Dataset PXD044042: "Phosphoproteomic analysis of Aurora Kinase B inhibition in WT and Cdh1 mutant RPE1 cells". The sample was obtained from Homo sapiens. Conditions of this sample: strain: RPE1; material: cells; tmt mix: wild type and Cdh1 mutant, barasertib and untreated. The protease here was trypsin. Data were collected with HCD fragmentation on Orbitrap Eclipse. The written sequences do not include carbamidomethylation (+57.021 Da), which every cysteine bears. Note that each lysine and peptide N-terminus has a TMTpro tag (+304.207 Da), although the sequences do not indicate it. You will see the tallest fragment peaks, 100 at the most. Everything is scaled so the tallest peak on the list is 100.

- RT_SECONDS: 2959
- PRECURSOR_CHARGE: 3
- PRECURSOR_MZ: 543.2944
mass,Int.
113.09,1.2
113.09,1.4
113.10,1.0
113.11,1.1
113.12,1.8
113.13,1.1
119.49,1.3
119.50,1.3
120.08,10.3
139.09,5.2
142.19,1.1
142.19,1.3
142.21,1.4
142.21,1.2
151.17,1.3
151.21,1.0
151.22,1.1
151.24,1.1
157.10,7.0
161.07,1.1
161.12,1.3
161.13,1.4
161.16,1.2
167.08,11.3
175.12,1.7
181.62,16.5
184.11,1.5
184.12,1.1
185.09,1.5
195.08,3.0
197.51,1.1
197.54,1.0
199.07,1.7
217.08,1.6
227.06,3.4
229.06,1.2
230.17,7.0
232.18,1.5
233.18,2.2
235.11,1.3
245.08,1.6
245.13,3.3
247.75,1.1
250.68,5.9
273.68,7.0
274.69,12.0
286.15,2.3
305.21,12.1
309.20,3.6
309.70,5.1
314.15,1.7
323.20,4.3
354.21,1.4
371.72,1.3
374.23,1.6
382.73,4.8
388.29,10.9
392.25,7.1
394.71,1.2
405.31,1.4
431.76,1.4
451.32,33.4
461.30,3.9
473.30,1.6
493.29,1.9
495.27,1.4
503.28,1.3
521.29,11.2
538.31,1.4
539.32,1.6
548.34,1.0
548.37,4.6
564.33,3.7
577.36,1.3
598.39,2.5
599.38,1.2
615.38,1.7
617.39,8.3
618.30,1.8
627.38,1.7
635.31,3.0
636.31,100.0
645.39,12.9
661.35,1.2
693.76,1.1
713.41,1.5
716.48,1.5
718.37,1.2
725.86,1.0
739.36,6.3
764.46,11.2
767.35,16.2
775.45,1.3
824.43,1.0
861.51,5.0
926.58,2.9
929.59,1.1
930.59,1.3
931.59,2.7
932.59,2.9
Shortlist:
  DTDDIESPK (90%)
Modified residues: only the fixed ones
Chemical formula: C57[13C]14H116N12[15N]4O26
Theoretical neutral mass: 1626.8598 Da
Matched intensity: 48%
Source protein: LIM and calponin homology domains-containing protein 1 (LIMCH1, Q9UPQ0)
Precursor neutral mass: 1626.861 Da
Assigned peaks: 157.10 (SP-28 internal); 167.08 (SP-18 internal); 185.09 (SP internal); 199.07 (TD-18 internal); 217.08 (TD internal); 274.69 (y2^2); 305.21 (tag ion); 309.20 (y3-18^2); 392.25 (a1); 451.32 (y1); 493.29 (a2); 503.28 (b2-18); 521.29 (b2); 548.37 (y2); 617.39 (y3-18); 618.30 (b3-18); 636.31 (b3)